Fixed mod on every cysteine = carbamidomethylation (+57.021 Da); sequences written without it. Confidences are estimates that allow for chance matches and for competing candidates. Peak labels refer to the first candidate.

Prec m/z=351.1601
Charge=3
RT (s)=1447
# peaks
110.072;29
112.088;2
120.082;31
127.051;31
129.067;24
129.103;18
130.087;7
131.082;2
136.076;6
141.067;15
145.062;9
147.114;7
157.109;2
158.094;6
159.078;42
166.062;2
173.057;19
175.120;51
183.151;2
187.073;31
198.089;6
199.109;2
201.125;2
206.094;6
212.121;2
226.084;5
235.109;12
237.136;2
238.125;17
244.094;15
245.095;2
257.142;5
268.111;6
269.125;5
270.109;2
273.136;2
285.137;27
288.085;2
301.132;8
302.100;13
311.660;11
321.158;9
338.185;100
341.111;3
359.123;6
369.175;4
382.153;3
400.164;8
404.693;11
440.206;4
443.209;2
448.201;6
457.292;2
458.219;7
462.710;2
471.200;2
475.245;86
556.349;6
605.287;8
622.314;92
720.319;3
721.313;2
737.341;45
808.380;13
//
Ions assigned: 175.120 y1; 338.185 y2; 475.245 y3; 238.125 y3^2; 622.314 y4; 311.660 y4^2; 737.341 y5; 369.175 y5^2; 808.380 y6; 404.693 y6^2; 129.067 b2; 244.094 b3; 157.109 y1-H2O; 158.094 y1-NH3; 321.158 y2-NH3; 458.219 y3-NH3; 605.287 y4-NH3; 720.319 y5-NH3; 226.084 b3-H2O; 145.062 int. GD-CO; 159.078 int. DA-CO; 173.057 int. GD; 187.073 int. DA; 257.142 int. FH-CO; 273.136 int. HY-CO; 285.137 int. FH; 301.132 int. HY; 302.100 int. DAD; 359.123 int. GDAD; 400.164 int. DFH; 448.201 int. FHY; 471.200 int. ADFH; 110.072 H immonium; 112.088 R-NH3 immonium; 120.082 F immonium; 136.076 Y immonium
Call: AGDADFHYR [firm]
Mods: none; Chemical formula: C46H62N14O15; Theoretical neutral mass: 1050.4519 Da; Mass error: +6.2 ppm; Cleavages seen: 7 of 8; Species: Homo sapiens; Observed mass: 1050.458 Da; Order not shown by the fragments: A1-G2

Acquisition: Species: Homo sapiens. How were the ions fragmented? By HCD.